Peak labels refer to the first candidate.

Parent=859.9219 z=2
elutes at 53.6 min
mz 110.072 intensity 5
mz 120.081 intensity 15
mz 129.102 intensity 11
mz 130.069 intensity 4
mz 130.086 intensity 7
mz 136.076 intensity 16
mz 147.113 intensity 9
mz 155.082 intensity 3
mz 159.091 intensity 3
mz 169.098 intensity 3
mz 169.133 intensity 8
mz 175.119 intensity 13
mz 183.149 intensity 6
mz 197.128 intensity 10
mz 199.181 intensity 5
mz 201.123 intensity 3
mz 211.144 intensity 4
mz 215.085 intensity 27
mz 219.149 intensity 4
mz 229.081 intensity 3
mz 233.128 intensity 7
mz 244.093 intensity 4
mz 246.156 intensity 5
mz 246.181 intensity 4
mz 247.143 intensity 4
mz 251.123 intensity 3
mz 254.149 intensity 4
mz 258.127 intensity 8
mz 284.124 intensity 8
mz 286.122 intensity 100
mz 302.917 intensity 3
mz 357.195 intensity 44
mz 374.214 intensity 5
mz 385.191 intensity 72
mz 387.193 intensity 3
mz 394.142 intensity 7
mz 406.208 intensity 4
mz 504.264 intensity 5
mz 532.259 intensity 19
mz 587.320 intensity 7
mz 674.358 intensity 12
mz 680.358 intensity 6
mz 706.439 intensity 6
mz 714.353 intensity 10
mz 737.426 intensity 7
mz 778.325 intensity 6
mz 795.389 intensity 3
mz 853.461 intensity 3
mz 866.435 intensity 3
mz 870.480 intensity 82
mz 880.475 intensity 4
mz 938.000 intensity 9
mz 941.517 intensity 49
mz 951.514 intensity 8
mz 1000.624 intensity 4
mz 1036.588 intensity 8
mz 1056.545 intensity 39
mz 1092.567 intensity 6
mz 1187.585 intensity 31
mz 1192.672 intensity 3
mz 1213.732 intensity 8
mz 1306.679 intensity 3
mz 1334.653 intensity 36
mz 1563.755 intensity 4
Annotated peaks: y1 (175.119) | y2 (246.156) | y4 (374.214) | y7 (587.320) | y8 (674.358) | y10 (870.480) | y11 (941.517) | y12 (1056.545) | y13 (1187.585) | y14 (1334.653) | b2 (215.085) | b3 (286.122) | b4 (385.191) | b5 (532.259) | b7 (778.325) | y10-17 (853.461) | a1 (130.069) | a3 (258.127) | a4 (357.195) | a5 (504.264) | internal-AP (169.098) | internal-PV-28 (169.133) | internal-PV (197.128) | internal-VF-28 (219.149) | internal-VF (247.143) | internal-DAP (284.124) | internal-FMD (394.142) | Imm-F (120.081)
Best hit: (+26)-MGAVFMDAPVSGGVGAAR
P(correct): 0.90
Calculated mass: 1717.8280 Da; Bonds covered: 12 of 17; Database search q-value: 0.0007; Protein: 3-hydroxyisobutyrate dehydrogenase, mitochondrial (HIBADH, P31937); Protein positions: 150-167; Neutral mass: 1717.829 Da; Stretches of unproven order: M1-G2, P9-V10, G12-V14, G15-A16

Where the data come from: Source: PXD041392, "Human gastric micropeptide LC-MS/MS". Species: Homo sapiens. Sample conditions: extract: 3-10 kDa ultrafiltration fraction. Proteins were proteolysed with trypsin. MS instrument: Orbitrap Fusion Lumos | fragmentation: HCD.